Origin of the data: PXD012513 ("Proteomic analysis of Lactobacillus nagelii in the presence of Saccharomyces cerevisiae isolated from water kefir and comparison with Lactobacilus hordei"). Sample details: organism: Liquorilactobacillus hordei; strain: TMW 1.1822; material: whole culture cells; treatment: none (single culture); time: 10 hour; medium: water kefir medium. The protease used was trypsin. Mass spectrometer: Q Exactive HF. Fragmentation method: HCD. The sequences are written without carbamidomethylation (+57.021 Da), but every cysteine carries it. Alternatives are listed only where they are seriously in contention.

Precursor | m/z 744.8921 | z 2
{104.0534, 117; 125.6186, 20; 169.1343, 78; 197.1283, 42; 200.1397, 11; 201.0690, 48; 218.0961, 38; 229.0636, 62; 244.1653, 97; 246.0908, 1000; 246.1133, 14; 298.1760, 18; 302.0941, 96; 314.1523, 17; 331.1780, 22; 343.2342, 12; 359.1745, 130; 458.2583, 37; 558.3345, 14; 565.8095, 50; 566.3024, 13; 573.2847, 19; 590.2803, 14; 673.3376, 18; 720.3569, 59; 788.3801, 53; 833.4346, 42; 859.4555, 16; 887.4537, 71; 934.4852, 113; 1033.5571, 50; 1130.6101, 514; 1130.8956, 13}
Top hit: MNIPVTLFDDVPK [0.99]
Mods: none | Matched intensity: 86% | Bond coverage: 10 of 12 | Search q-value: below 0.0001 | From protein: AAA domain-containing protein (BSQ50_12125, A0A3S6QZI7) | Observed mass: 1487.770 Da
Fragment ions:
  104.05 immonium M
  169.13 int PV-CO
  197.13 int PV
  218.10 a2
  229.06 b2-NH3
  244.17 y2
  246.09 b2
  298.18 int PVT
  331.18 a3
  343.23 y3
  359.17 b3
  458.26 y4
  565.81 y10++
  573.28 y5
  720.36 y6
  833.43 y7
  934.49 y8
  1033.56 y9
  1130.61 y10